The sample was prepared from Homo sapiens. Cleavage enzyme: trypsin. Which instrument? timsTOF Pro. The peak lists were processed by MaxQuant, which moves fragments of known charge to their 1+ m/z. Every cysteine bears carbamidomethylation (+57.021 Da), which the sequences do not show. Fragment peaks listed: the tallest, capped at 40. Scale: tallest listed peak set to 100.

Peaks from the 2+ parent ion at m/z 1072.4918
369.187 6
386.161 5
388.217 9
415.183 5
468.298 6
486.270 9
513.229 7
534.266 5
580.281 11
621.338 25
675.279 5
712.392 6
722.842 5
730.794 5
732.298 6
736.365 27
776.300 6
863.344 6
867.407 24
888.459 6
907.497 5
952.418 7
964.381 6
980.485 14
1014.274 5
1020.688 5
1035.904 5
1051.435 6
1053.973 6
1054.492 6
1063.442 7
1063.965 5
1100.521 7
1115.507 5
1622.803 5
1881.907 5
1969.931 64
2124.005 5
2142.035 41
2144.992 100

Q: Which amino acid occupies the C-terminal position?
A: Arginine, written R.

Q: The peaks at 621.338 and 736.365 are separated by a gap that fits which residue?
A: Peak-to-peak difference 115.027; matches asparagine (N) with deamidation, residue mass 115.027.

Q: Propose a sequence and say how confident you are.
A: SSPVCGSGMTSLLMN[+0.9840]SVYPR - near certain

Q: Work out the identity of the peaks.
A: 621.338 is y5, 736.365 is y6, 867.407 is y7, 980.485 is y8, 1969.931 is y18, 675.279 is b7, 732.298 is b8, 863.344 is b9, 964.381 is b10, 1051.435 is b11

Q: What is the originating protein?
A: Peroxidasin homolog (PXDN, Q92626), residues 881 to 900.

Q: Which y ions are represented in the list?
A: y5, y6, y7, y8 and y18.

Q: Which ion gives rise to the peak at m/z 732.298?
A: m/z 732.298 is identified as b8, representing the first 8 residues (SSPVCGSG), charge 1+.

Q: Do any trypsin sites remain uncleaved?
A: No site was missed.